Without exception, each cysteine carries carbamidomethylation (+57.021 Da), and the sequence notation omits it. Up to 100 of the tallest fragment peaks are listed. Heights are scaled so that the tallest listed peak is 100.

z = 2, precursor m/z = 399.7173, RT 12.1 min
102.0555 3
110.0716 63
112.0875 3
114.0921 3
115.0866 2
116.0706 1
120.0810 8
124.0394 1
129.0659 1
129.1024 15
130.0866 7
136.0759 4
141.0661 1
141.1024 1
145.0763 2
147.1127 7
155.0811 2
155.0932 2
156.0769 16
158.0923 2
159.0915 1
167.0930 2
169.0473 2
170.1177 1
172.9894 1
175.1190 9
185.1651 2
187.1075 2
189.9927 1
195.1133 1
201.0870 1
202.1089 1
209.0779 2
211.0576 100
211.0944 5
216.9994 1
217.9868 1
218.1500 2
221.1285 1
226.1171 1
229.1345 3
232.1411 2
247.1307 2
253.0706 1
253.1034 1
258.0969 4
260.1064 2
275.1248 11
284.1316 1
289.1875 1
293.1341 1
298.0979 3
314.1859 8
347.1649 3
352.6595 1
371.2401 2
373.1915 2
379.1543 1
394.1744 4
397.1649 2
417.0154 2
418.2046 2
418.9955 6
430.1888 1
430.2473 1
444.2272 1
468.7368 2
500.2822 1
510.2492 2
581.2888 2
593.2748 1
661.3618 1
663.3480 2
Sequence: HCVLAAK (almost certain, 99%)
Modified residues: only the fixed ones
Calculated monoisotopic mass: 797.4218 Da
Matched intensity: 30%
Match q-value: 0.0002
Residues whose order the peaks leave open: H1-C2
Fragment assignments: y1 = 147.1127; y2 = 218.1500; y3 = 289.1875; b2 = 298.0979; b3 = 397.1649; b4 = 510.2492; b5 = 581.2888; y1-H2O = 129.1024; y1-NH3 = 130.0866; b3-H2O = 379.1543; internal CVL = 373.1915; internal CVLA = 444.2272; imm(H) = 110.0716

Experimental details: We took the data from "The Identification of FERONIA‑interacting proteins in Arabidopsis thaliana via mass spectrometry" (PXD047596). The sample is from Arabidopsis thaliana. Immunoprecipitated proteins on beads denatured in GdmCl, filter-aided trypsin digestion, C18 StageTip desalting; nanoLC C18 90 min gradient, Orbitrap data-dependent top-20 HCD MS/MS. Digest: trypsin. Fragmentation was carried out by HCD, with Q Exactive HF-X as the instrument.